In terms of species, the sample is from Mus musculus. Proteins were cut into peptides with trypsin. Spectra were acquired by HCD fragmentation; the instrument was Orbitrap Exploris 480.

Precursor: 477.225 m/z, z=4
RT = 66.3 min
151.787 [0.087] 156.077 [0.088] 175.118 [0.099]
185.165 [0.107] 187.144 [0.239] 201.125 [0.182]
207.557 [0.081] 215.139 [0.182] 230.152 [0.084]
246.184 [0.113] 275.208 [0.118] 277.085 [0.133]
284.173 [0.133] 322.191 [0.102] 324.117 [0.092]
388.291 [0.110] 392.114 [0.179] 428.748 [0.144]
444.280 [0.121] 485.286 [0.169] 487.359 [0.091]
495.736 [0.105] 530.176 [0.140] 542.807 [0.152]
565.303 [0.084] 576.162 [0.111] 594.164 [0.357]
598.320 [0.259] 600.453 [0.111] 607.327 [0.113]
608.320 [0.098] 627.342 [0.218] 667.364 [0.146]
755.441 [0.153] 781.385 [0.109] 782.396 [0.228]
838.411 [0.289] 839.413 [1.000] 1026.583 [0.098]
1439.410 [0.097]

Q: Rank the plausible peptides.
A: M(+15.99)EDSDVEDLTKETLHK
Reliability: confident

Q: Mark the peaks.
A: b5 at 594.164; y10-H2O++ at 598.320; y5 at 627.342; b3 at 392.114; y8++ at 485.286; y6 at 755.441; y9++ at 542.807; y7++ at 428.748; b5-CH4SO at 530.176; y2 at 284.173; b2 at 277.085; y10++ at 607.327; b5-H2O at 576.162